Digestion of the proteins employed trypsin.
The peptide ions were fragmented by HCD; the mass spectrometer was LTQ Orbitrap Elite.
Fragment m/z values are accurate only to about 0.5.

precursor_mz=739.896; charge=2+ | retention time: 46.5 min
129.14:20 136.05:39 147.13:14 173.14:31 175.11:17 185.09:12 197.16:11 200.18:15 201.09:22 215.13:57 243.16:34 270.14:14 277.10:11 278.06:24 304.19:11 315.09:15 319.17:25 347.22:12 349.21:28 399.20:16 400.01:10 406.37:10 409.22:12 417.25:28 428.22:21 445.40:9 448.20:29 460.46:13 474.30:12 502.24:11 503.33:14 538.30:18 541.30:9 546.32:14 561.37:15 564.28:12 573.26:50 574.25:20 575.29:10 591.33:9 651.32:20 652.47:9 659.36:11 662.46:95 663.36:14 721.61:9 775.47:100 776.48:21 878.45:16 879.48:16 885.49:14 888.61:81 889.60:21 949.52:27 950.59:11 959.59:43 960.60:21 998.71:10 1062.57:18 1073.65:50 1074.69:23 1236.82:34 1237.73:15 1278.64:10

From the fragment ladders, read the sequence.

The precursor ion at m/z 739.896 carries charge 2+, so its neutral mass is 1477.777 Da.

In the y series, reading runs from the C-terminus and begins at water plus a proton (19.018):
y1 175.11: +156.09 = R
y3 319.17: +144.06 = a mass that would fit G + S
y4 448.20: +129.03 = E
y5 561.37: +113.17 = L/I
y6 662.46: +101.09 = T
y7 775.47: +113.01 = L/I
y8 888.61: +113.14 = L/I
y9 959.59: +70.98 = A
y10 1073.65: +114.06 = N
y11 1236.82: +163.17 = Y
MH+ - last y ion: 241.96 = a mass that would fit E + L/I, or K/Q + N

b series, N-terminal end first, starting from the mass of a proton (1.007):
b2 243.16: +242.15 = a mass that would fit E + L/I, or K/Q + N
b3 406.37: +163.21 = Y
b5 591.33: +184.96 = a mass that would fit A + N, or G + K/Q

Partial sequence: <242.15>YNALLTLE<144.06>R. Each L may be isoleucine.

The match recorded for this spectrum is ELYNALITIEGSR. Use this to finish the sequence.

EL weighs 242.127, for the gap of 242.15.
GS weighs 144.053, for the gap of 144.06.
Whole peptide: calculated 1477.778 Da, measured 1477.777.

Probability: 99%
Ion assignments:
136.05  imm(Y)
175.11  y1
215.13  a2
243.16  b2
319.17  y3
406.37  b3
448.20  y4
502.24  b4-H2O
503.33  b4-NH3
561.37  y5
573.26  b5-H2O
591.33  b5
662.46  y6
663.36  y6 M+1
775.47  y7
776.48  y7 M+1
888.61  y8
889.60  y8 M+1
959.59  y9
960.60  y9 M+1
1073.65  y10
1074.69  y10 M+1
1236.82  y11
1237.73  y11 M+1